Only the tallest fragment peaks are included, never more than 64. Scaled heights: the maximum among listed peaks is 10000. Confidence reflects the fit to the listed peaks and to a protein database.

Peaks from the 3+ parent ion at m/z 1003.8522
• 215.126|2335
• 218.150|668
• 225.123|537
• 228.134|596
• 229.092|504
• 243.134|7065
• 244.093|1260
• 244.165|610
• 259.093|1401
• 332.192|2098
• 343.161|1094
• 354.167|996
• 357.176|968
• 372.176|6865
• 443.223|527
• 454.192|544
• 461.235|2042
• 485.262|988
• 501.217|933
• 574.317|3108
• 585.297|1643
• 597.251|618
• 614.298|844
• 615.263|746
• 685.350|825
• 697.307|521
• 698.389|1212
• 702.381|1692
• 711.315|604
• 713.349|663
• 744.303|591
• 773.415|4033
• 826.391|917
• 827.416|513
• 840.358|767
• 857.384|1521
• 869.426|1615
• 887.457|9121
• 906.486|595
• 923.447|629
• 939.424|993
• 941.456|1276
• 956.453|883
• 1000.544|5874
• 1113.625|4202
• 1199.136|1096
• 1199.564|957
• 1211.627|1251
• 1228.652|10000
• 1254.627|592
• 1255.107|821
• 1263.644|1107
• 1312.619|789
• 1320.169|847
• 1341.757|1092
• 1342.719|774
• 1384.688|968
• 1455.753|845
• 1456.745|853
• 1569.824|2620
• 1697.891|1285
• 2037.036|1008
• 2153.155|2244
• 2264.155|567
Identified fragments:
218.15	y2
332.19	y3
461.24	y4
574.32	y5
702.38	y6
773.42	y7
887.46	y8
1000.54	y9
1113.63	y10
1228.65	y11
1341.76	y12
1455.75	y13
1569.82	y14
1697.89	y15
2153.16	y19
243.13	b2
372.18	b3
485.26	b4
614.30	b5
857.38	b7
956.45	b8
1312.62	b11
443.22	y4-H2O
685.35	y6-NH3
1211.63	y11-NH3
2037.04	y18-NH3
2264.16	y20-H2O
1254.63	y22-NH3++
225.12	b2-H2O
354.17	b3-H2O
711.32	b6-NH3
840.36	b7-NH3
939.42	b8-NH3
826.39	b14-NH3++
228.13	int(VQ)
229.09	int(NN)
244.09	int(EN)
259.09	int(EE)
343.16	int(NEV)
357.18	int(LEN)
501.22	int(EELE)
1456.75	y13 isotope
Putative peptide: IEELENEVQDLKNNIDLLNAQLENAK
Conf.: 99%
Chemical formula: C128H213N35O48
Precursor mass error: +1.5 ppm
Explained intensity: 81%
Bonds covered: 20 of 25
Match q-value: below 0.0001
Source protein: Nucleoprotein TPR/MLP1 domain-containing protein (SMACR_00642, A0A8S8ZY40)
Protein's organism: Sordaria macrospora
Observed mass: 3008.535 Da

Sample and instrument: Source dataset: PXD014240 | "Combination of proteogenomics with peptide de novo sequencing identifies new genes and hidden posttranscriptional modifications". The sample originates from Sordaria macrospora. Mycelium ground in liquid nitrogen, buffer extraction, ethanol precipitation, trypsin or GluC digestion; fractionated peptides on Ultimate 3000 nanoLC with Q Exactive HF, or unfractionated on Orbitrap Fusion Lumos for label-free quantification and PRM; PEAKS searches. Experimental condition: strain: R19027 (wild type); genotype: wild type; genome: PRJNA391581; material: mycelium; time: 7 days; medium: BMM liquid medium; method: trypsin digestion, pH 8. Protease: trypsin.